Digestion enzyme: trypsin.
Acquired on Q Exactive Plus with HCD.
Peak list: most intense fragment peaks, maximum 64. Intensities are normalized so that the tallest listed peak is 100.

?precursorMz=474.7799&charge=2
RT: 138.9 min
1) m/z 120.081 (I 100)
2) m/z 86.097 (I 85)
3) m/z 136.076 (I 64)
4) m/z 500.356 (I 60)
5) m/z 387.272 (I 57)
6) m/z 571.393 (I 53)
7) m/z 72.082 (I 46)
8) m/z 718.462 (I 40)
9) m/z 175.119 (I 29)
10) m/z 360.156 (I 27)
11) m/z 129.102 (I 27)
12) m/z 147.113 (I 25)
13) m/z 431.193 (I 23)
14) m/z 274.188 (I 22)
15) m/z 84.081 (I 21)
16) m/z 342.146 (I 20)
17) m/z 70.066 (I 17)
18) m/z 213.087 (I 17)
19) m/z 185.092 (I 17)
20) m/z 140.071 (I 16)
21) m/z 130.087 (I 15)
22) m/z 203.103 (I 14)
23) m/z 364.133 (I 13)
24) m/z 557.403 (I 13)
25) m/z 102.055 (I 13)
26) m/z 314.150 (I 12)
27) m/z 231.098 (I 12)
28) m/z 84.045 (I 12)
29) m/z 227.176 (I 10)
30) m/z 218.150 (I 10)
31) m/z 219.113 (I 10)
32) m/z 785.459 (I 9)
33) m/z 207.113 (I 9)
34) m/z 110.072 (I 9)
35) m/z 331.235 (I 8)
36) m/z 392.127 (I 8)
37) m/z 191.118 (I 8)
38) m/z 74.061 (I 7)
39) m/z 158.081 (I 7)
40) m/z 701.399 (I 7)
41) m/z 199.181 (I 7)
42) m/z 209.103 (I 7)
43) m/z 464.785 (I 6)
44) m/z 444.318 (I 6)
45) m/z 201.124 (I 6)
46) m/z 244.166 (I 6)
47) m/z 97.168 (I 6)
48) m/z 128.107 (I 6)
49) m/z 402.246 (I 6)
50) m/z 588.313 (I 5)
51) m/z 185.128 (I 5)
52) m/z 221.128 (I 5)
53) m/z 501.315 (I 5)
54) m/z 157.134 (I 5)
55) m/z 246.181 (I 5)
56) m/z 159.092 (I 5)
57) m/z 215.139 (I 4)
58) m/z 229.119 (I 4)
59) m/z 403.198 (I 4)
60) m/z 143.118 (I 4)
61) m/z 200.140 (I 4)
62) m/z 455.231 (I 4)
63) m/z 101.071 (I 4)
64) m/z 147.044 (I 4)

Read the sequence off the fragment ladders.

The precursor, m/z 474.7799 with charge state 2+, has neutral mass 947.545 Da.

y-ion ladder, read starting at the C-terminus, from H2O plus a proton (19.018):
y1 175.119: +156.101 = R
y2 274.188: +99.069 = V
y3 387.272: +113.084 = L/I
y4 500.356: +113.084 = L/I
y5 571.393: +71.037 = A
y6 718.462: +147.069 = F
MH+ minus the last y ion: 230.09 = a gap that fits E + T, or M + V (order open)

So far the sequence reads (230.09 Da)FALLVR, with masses in place of the unread parts. L = Leu or Ile.

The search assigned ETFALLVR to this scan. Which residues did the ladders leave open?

Gap 230.09 -> ET (230.090)
Whole peptide: calculated 947.544 Da, measured 947.545.

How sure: 99%
Peak assignments: {"120.08": "immonium F", "86.10": "immonium L/I", "500.36": "y4", "387.27": "y3", "571.39": "y5", "72.08": "immonium V", "718.46": "y6", "175.12": "y1", "360.16": "b3-H2O", "431.19": "b4-H2O", "274.19": "y2", "213.09": "b2-H2O", "203.10": "a2", "102.06": "a1", "231.10": "b2", "84.05": "immonium E-H2O", "227.18": "internal LL", "219.11": "internal FA", "191.12": "internal FA-CO", "74.06": "immonium T", "199.18": "internal LL-CO", "185.13": "internal AL", "157.13": "internal AL-CO"}